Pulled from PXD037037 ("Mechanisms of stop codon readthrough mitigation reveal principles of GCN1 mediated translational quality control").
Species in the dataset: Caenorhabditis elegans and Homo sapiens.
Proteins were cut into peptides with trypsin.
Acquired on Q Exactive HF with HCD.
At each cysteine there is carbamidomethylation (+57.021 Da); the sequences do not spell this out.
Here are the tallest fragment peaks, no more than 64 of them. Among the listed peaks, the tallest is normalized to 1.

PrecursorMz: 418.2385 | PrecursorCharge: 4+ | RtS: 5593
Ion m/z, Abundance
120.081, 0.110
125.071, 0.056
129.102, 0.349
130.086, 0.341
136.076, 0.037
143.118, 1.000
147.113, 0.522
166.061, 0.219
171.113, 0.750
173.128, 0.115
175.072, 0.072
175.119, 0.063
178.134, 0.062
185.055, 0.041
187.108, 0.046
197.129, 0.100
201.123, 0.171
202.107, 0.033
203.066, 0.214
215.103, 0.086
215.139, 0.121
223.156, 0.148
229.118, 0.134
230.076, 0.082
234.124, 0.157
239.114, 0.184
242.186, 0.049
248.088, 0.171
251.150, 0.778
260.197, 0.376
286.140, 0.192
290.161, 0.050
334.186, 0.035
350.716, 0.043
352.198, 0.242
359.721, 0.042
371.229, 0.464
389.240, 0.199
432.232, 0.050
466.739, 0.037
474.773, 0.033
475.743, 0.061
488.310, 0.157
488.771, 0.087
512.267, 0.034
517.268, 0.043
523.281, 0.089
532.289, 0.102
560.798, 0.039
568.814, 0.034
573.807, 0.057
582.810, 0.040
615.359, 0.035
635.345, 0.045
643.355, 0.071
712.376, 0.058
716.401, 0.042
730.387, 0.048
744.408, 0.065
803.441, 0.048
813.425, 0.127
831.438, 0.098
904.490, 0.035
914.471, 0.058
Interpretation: LHTPLRFESTVELK (confidence 0.99)
Modifications: none | Elemental formula: C76H124N20O22 | Calculated mass: 1668.9199 Da | Precursor error: +3.0 ppm | Explained intensity: 45% | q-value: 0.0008
Matched peaks: 147.11 y1; 260.20 y2; 389.24 y3; 488.31 y4; 251.15 b2; 352.20 b3; 359.72 b6++; 129.10 y1-H2O; 130.09 y1-NH3; 242.19 y2-H2O; 371.23 y3-H2O; 334.19 b3-H2O; 350.72 b6-H2O++; 488.77 b8-H2O++; 532.29 b9-H2O++; 582.81 b10-H2O++; 223.16 a2; 643.36 internal PLRFE; 730.39 internal PLRFES; 120.08 imm(F)